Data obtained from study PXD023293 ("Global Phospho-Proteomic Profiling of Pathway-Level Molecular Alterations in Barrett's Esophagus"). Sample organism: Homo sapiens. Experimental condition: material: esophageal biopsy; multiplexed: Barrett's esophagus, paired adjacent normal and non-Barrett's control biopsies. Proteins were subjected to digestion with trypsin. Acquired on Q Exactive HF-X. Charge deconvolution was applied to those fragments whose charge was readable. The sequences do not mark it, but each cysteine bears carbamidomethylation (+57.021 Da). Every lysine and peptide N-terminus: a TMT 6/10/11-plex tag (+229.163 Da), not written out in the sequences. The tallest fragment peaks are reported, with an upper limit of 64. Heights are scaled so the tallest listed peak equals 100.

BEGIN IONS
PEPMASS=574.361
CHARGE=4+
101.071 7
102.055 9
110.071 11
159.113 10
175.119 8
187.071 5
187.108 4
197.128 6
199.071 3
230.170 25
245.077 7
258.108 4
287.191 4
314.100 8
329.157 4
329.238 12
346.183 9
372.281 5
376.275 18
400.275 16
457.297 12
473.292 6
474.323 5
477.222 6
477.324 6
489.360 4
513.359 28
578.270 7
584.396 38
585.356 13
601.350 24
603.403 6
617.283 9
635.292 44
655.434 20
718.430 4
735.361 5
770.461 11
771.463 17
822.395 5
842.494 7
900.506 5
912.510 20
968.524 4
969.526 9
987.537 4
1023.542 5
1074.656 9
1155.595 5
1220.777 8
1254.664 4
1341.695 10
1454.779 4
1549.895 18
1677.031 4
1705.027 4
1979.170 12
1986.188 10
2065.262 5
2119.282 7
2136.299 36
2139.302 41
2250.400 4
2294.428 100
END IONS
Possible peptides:
  TTLKGDKSWITK (90%)
Formula: C94[13C]16H184N20[15N]4O27; Explained intensity: 23%; Backbone bonds with an ion: 4 of 11; Protein match: Zinc finger protein 185 (ZNF185, O15231); Protein positions: 33-44; Species: Homo sapiens; Observed mass: 2293.415 Da
Peak labels:
- 376.275: y1+
- 477.324: y2+
- 1220.777: y6+
- 1074.656: b6+
- 1705.027: b9+
- 287.191: y3-NH3++
- 1677.031: a9+
- 2294.428: p+
- 230.170: whole tag